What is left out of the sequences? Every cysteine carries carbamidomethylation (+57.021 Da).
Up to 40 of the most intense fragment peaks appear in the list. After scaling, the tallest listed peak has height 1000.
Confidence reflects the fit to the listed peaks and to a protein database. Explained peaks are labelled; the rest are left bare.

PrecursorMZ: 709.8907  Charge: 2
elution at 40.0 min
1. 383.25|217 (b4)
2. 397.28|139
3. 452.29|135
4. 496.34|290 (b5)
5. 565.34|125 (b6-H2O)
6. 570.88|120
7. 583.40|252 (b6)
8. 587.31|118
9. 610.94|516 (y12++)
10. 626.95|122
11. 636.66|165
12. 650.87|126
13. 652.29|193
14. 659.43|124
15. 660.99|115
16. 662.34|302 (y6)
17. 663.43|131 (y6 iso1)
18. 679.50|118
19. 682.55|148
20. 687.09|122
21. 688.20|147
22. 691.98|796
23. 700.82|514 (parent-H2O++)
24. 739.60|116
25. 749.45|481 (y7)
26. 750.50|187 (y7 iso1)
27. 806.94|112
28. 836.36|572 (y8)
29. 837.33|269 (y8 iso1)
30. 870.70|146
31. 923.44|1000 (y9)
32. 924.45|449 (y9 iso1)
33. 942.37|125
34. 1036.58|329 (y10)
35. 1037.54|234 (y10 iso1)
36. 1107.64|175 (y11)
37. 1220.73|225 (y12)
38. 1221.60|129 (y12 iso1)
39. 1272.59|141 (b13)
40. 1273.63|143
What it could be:
#1 VVLALSSSSDDVVK, probability 99%
Elemental formula: C61H107N15O23 | Intensity explained: 66% | Backbone bonds with an ion: 8 of 13 | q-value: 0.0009

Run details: The sample comes from Acanthamoeba castellanii. The study characterises extracellular vesicles released by the free-living amoeba Acanthamoeba castellanii and tests their effects on host cells. Vesicles purified from culture supernatant were profiled by label-free LC-MS/MS proteomics in a single run. Recorded for this sample: strain: ATCC 30010; material: extracellular vesicles from culture supernatant; medium: PYG medium (proteose peptone yeast extract glucose); extract: exosome-like vesicle protein, trypsin digest, desalted. Enzyme used for proteolysis: trypsin. Acquired on LTQ Orbitrap with CID. Fragments were measured at unit resolution, so match them within 0.5 m/z.